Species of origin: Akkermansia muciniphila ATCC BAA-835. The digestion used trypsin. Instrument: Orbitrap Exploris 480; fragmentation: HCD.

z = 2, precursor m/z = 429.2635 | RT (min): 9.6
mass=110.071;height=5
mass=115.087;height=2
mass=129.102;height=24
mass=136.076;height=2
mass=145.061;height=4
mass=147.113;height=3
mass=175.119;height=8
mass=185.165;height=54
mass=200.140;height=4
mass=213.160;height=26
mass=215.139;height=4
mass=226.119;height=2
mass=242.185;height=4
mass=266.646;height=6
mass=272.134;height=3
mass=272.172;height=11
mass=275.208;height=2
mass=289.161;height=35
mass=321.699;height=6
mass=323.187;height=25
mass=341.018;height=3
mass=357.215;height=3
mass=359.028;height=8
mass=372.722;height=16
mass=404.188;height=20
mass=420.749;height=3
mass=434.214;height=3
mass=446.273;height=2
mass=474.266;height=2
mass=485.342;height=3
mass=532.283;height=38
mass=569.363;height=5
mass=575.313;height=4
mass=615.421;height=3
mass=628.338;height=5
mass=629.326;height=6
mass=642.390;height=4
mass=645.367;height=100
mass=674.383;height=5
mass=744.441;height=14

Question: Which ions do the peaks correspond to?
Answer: 175.119 y1 +R; 289.161 y2 +N; 404.188 y3 +D; 532.283 y4 +K; 266.646 y4²⁺; 645.367 y5 +L; 323.187 y5²⁺; 744.441 y6 +V; 372.722 y6²⁺; 213.160 b2 +LV; 569.363 b5 +LKD; 272.134 y2-NH3; 628.338 y5-NH3; 185.165 a2; 420.749 parent-NH3²⁺; 242.185 int(LK); 357.215 int(LKD)

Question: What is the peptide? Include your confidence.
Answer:
  LVLKDNR: very high

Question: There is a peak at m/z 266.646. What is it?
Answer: m/z 266.646: y4²⁺, the last 4 residues (KDNR), charge 2+.

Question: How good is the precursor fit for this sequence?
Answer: Against the calculated m/z of 429.2638, the error is -0.7 ppm.

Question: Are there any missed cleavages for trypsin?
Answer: Missed cleavages: 1; C-terminal to K4.

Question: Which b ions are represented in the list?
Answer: b2 and b5.